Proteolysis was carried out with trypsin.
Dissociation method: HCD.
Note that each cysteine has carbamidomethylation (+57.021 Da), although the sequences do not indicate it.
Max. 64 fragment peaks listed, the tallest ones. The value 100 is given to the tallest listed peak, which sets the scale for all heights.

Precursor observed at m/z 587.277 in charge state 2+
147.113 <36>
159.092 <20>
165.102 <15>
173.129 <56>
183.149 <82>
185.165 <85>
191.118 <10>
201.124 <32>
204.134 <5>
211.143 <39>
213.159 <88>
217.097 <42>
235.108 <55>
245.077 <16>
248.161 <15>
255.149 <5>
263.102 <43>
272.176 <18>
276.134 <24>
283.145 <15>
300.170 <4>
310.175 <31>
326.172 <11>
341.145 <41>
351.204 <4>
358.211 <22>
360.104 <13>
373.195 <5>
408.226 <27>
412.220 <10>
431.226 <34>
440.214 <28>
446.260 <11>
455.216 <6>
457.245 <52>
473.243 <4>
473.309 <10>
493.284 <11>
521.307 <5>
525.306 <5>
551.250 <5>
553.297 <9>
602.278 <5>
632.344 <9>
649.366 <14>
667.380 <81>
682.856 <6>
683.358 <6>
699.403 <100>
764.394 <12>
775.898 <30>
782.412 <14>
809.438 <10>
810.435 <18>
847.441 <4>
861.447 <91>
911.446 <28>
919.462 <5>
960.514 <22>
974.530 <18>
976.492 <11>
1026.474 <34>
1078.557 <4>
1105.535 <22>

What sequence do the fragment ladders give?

The precursor at m/z 587.277, charge 2+, has a neutral mass of 1172.539 Da.

y ions read from the C-terminal end; the starting point is water plus a proton (19.018):
y1 147.113: +128.095 = K
y2 310.175: +163.062 = Y
y3 457.245: +147.070 = F
y5 667.380: +210.135 = tentatively L/I + P, order unknown
y6 782.412: +115.032 = D
y7 911.446: +129.034 = E
y8 1026.474: +115.028 = D
The last y ion falls 147.07 short of MH+, which corresponds to F

Reading, N- to C-terminus: FDED<gap 210.135>FYK (unresolved stretches are given as masses).

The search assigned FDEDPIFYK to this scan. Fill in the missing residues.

210.135: PI, 210.137 by calculation
The peptide's calculated mass is 1172.539 Da.

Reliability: very strong
Assigned peaks:
y1	147.113
y2	310.175
y3	457.245
y5	667.380
y6	782.412
y7	911.446
y8	1026.474
b2	263.102
y3-NH3	440.214
y4-NH3	553.297
y6-H2O	764.394
a2	235.108
int(DPI)	326.172
int(PIF)	358.211
int(DED)	360.104
int(EDPI)	455.216